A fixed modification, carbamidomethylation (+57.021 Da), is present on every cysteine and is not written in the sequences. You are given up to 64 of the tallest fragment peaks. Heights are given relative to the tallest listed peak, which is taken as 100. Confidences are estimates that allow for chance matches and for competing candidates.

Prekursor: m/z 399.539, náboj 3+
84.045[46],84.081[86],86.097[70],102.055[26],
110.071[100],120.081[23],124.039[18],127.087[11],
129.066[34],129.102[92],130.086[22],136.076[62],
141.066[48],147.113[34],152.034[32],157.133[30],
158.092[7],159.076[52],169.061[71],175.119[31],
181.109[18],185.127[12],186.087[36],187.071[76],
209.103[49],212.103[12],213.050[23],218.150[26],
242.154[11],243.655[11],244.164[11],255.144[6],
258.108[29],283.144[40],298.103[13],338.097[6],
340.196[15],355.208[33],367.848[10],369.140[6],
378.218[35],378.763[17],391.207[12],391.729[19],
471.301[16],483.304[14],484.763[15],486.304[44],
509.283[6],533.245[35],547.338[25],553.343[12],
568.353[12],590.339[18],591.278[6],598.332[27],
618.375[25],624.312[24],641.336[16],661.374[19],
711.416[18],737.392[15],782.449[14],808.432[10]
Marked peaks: nothing assigned
Leading candidate: not identified

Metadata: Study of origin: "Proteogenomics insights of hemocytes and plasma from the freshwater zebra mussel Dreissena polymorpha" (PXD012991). Sample from Dreissena polymorpha. The peptides result from digestion with trypsin. The measurements were made on Q Exactive.